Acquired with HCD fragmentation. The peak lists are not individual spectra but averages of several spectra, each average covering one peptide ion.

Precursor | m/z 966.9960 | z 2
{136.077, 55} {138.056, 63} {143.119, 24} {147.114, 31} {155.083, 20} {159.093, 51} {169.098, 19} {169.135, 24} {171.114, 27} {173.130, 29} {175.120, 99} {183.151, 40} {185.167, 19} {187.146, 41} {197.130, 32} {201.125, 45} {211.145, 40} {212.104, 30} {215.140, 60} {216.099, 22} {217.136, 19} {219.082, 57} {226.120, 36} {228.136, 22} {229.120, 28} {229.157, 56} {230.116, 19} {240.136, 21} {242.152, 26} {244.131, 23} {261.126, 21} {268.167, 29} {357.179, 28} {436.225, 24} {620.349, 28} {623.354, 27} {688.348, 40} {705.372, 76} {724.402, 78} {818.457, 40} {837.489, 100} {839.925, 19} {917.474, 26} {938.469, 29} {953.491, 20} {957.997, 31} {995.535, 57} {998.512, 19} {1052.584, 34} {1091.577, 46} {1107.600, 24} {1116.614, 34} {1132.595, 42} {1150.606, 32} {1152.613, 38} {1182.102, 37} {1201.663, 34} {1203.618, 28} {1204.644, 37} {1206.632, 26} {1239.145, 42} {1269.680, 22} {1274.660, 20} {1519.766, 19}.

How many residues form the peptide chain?
It has 20 residues.

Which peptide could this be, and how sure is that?
VGVGTGSTAAHFIDALGTMK (0.99)

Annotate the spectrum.
147.114 [y1], 436.225 [y4], 620.349 [y6], 995.535 [y9], 1132.595 [y10], 1203.618 [y11], 1274.660 [y12], 688.348 [y13^2], 1519.766 [y15], 917.474 [y19^2], 938.469 [b11], 261.126 [y2-NH3], 957.997 [parent-H2O^2]

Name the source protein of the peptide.
Ribose-5-phosphate isomerase A (rpiA, P0A7Z0), residues 24 to 43.

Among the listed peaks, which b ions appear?
b11.

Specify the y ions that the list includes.
y1, y4, y6, y9, y10, y11, y12, y13, y15 and y19.

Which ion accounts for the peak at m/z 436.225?
The signal at m/z 436.225 is annotated y4: the last 4 residues (GTMK), charge 1+.